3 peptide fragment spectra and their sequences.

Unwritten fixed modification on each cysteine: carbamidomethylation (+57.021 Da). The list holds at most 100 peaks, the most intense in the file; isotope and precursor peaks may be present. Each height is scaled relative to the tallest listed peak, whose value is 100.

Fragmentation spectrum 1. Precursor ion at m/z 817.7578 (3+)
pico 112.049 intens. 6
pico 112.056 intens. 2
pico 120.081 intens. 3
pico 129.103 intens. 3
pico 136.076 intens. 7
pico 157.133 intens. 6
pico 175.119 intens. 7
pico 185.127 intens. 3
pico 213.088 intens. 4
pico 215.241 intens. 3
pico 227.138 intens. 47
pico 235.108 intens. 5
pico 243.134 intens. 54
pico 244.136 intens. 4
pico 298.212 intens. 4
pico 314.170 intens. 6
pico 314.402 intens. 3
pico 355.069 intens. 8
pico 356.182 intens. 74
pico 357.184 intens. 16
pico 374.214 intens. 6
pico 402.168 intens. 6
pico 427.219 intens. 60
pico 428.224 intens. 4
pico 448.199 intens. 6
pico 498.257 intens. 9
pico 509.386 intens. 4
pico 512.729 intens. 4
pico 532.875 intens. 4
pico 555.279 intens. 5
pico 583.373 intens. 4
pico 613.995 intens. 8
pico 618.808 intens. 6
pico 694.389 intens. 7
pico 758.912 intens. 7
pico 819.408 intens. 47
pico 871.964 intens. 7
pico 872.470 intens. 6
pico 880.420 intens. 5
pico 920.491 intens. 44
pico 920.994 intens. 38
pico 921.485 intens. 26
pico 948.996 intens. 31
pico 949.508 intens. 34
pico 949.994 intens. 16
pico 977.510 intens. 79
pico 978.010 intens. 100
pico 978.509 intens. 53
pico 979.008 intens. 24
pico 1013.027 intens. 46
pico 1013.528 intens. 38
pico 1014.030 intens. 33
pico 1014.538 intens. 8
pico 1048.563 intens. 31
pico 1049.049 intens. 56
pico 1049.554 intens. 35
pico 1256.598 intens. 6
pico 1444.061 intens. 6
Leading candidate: [Acetyl]-ALEAAGGPPEETLSLWKREQAR (high)
Protein: Endonuclease V (ENDOV, Q8N8Q3)
Residues whose order the peaks leave open: A1-L2, P9-E10, T12-E19, Q20-A21
Peak annotations:
m/z 175.12: y1
m/z 227.14: b2
m/z 243.13: int LE
m/z 244.14: int LE iso1
m/z 314.17: int LEA
m/z 356.18: b3
m/z 357.18: b3 iso1
m/z 374.21: y3
m/z 427.22: b4
m/z 428.22: b4 iso1
m/z 498.26: b5
m/z 555.28: b6
m/z 694.39: y11++
m/z 758.91: y12++
m/z 871.96: y14++
m/z 872.47: y14++ iso1
m/z 920.49: y15++
m/z 920.99: y15++ iso1
m/z 949.00: y16++
m/z 977.51: y17++
m/z 978.01: y17++ iso1
m/z 978.51: y17++ iso2
m/z 979.01: y17++ iso3
m/z 1013.03: y18++
m/z 1013.53: y18++ iso1
m/z 1014.03: y18++ iso2
m/z 1014.54: y18++ iso3
m/z 1048.56: y19++

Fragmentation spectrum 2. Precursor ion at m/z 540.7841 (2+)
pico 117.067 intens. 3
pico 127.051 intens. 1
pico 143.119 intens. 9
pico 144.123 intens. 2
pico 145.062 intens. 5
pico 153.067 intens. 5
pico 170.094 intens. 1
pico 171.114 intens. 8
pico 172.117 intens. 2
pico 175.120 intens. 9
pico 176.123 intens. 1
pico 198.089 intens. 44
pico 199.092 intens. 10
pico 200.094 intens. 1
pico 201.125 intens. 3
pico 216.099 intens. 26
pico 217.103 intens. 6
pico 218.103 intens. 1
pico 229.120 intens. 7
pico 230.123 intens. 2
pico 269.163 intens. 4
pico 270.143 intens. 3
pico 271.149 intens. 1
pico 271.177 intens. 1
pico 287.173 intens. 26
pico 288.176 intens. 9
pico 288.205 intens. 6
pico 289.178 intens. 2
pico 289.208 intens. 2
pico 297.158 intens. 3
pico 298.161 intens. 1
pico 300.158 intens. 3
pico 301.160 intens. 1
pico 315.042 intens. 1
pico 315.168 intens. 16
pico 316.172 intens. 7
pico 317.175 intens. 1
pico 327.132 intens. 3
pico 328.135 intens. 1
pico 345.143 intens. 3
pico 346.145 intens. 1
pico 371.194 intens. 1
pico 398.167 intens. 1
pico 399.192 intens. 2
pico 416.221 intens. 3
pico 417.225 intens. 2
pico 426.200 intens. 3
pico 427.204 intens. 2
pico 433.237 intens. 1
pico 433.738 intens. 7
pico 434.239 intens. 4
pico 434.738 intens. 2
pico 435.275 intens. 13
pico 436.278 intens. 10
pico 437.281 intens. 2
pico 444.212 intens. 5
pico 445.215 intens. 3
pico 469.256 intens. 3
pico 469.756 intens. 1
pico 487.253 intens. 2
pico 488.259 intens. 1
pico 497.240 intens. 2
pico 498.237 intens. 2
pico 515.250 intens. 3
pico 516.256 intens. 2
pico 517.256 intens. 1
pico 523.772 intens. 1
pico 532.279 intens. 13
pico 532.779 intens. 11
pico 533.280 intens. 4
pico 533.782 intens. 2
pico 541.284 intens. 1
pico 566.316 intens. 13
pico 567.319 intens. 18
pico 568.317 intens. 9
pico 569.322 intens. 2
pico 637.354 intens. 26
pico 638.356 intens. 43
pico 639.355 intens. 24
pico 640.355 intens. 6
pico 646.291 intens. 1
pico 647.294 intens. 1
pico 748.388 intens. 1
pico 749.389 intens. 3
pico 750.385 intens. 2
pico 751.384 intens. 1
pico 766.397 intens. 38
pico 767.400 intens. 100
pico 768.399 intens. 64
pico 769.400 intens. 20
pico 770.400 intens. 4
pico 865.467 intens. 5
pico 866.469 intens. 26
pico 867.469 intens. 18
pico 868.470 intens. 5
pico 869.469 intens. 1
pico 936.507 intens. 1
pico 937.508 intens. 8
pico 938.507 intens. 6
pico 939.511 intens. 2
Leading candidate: GSAVEAMFLR (high)
Protein: Bile acid receptor (NR1H4, Q96RI1)
Residues whose order the peaks leave open: G1-S2
Peak annotations:
m/z 117.07: a2
m/z 127.05: b2-H2O
m/z 143.12: int AV-CO
m/z 144.12: int AV-CO iso1
m/z 145.06: b2
m/z 171.11: int AV
m/z 172.12: int AV iso1
m/z 175.12: y1
m/z 176.12: y1 iso1
m/z 198.09: b3-H2O
m/z 199.09: b3-H2O iso1
m/z 200.09: b3-H2O iso2
m/z 201.13: int VE-CO
m/z 216.10: b3
m/z 217.10: b3 iso1
m/z 229.12: int VE
m/z 230.12: int VE iso1
m/z 271.18: y2-NH3
m/z 287.17: a4
m/z 288.18: a4 iso1
m/z 288.21: y2
m/z 289.18: a4 iso2
m/z 289.21: y2 iso1
m/z 297.16: b4-H2O
m/z 298.16: b4-H2O iso1
m/z 300.16: int AVE
m/z 301.16: int AVE iso1
m/z 315.17: b4
m/z 316.17: b4 iso1
m/z 317.18: b4 iso2
m/z 371.19: int AVEA
m/z 426.20: b5-H2O
m/z 427.20: b5-H2O iso1
m/z 433.24: y7++
m/z 435.28: y3
m/z 444.21: b5
m/z 445.22: b5 iso1
m/z 487.25: a6
m/z 488.26: a6 iso1
m/z 497.24: b6-H2O
m/z 515.25: b6
m/z 566.32: y4
m/z 637.35: y5
m/z 646.29: b7
m/z 748.39: y6-H2O
m/z 766.40: y6
m/z 865.47: y7
m/z 936.51: y8

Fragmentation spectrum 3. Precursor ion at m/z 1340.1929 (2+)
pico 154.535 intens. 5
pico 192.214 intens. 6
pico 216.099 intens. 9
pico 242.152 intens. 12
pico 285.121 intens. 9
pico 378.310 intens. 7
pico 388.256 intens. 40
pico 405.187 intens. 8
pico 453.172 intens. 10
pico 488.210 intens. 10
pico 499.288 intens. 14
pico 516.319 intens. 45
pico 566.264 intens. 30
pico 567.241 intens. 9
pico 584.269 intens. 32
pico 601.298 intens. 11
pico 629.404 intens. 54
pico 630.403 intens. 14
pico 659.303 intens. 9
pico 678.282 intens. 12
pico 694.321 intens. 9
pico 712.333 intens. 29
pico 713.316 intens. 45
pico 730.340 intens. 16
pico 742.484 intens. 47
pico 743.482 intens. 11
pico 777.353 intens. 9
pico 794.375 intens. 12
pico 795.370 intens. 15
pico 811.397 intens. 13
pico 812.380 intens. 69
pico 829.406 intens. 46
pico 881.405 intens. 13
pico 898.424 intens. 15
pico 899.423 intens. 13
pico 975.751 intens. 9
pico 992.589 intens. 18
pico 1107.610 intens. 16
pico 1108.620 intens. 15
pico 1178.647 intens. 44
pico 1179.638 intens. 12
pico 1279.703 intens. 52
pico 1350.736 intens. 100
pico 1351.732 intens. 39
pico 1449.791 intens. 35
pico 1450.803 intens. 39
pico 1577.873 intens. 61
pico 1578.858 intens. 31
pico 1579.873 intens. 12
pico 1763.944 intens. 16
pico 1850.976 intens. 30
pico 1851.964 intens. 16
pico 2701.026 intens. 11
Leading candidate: ANTNSLEVSWGAVATADSYLLQLQK (high)
Protein: Host cell factor 1 (HCFC1, P51610)
Residues whose order the peaks leave open: A1-S5, G11-A12, S18-Y19, L23-K25
Peak annotations:
m/z 216.10: int NT
m/z 242.15: int LQ
m/z 388.26: y3
m/z 488.21: b5
m/z 499.29: y4-NH3
m/z 516.32: y4
m/z 584.27: b6-NH3
m/z 601.30: b6
m/z 629.40: y5
m/z 630.40: y5 iso1
m/z 712.33: b7-H2O
m/z 713.32: b7-NH3
m/z 730.34: b7
m/z 742.48: y6
m/z 743.48: y6 iso1
m/z 811.40: b8-H2O
m/z 812.38: b8-NH3
m/z 829.41: b8
m/z 898.42: b9-H2O
m/z 899.42: b9-H2O iso1
m/z 992.59: y8
m/z 1107.61: y9
m/z 1108.62: y9 iso1
m/z 1178.65: y10
m/z 1279.70: y11
m/z 1350.74: y12
m/z 1351.73: y12 iso1
m/z 1449.79: y13
m/z 1450.80: y13 iso1
m/z 1577.87: y15
m/z 1763.94: y16
m/z 1850.98: y17
m/z 1851.96: y17 iso1

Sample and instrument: Material from Homo sapiens was analysed. Peptides were generated by digestion with trypsin. Tandem mass spectra were obtained by HCD.